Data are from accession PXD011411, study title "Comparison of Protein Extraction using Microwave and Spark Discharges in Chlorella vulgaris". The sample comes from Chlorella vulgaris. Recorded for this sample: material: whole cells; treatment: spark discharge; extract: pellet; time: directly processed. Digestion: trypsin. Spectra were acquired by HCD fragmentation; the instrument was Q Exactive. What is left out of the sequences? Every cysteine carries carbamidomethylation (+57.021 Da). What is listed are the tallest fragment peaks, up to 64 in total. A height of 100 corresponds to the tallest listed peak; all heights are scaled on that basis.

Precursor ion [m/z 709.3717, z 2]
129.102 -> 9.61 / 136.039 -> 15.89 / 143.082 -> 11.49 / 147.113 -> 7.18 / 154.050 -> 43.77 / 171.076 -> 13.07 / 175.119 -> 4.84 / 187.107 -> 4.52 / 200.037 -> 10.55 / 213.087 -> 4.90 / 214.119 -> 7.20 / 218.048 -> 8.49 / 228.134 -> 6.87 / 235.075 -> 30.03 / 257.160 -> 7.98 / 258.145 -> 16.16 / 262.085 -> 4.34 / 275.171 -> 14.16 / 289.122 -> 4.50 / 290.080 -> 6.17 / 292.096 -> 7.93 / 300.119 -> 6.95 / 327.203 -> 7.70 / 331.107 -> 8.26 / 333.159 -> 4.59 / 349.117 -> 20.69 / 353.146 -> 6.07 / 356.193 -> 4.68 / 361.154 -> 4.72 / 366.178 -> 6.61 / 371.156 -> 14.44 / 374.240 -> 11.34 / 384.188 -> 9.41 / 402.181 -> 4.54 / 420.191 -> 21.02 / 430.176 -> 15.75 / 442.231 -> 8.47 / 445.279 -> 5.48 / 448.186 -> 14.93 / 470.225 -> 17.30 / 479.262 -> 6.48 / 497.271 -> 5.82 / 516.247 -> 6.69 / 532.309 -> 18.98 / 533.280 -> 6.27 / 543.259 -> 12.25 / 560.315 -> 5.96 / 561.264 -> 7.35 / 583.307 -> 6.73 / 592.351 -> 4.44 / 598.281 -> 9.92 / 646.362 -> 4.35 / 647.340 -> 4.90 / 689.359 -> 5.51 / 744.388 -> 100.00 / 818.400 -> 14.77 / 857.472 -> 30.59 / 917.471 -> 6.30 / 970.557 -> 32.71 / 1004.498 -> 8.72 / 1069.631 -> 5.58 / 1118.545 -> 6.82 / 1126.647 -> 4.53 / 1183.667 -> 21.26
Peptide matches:
* SM[Oxidation]GGVLLPDSAVQK - 99%
PTMs: oxidation on M2 | Chemical formula: C60H104N16O21S | Theoretical neutral mass: 1416.7283 Da | Precursor mass error: +0.4 ppm | Cleavages seen: 12 of 13 | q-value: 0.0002 | From protein: Protein groES (D9Q98_003044, A0A9D4YZE7) | Protein's organism: Chlorella vulgaris | Measured neutral mass: 1416.729 Da
Ions assigned: y1-H2O = 129.102; y1 = 147.113; b2-CH4SO = 171.076; PD internal = 213.087; GGV internal = 214.119; VQ internal = 228.134; b2 = 235.075; y2-H2O = 257.160; y2-NH3 = 258.145; M[Oxidation]GG internal = 262.085; y2 = 275.171; b3 = 292.096; PDS internal = 300.119; GGVL internal = 327.203; b4-H2O = 331.107; b4 = 349.117; M[Oxidation]GGV internal = 361.154; PDSA internal = 371.156; y3 = 374.240; b5-CH4SO = 384.188; a5 = 420.191; b5-H2O = 430.176; y4 = 445.279; b5 = 448.186; PDSAV internal = 470.225; b6-CH4SO = 497.271; y5 = 532.309; b6-H2O = 543.259; b6 = 561.264; PDSAVQ internal = 598.281; y6 = 647.340; y7 = 744.388; y8 = 857.472; y9 = 970.557; y10 = 1069.631; y11 = 1126.647; y12 = 1183.667